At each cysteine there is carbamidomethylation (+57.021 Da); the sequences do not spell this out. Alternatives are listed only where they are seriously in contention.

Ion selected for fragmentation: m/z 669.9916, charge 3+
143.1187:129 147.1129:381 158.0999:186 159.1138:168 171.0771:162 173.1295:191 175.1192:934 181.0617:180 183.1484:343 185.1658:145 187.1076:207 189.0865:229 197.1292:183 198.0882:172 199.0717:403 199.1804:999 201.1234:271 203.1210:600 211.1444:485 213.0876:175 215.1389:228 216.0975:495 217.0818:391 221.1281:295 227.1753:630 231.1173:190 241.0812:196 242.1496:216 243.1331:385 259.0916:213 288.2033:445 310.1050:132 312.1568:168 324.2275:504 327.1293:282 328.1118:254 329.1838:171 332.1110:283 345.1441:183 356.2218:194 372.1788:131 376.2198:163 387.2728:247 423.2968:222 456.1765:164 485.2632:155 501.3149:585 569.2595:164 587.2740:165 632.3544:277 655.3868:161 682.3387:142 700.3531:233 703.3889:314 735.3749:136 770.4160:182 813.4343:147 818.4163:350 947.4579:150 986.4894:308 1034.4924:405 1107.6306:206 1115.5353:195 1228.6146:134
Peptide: none found

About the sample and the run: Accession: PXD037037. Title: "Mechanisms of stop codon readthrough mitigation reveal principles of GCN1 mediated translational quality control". The study's record names Caenorhabditis elegans and Homo sapiens. Digestion protease: trypsin. Precursors were fragmented using HCD; instrument: Q Exactive HF.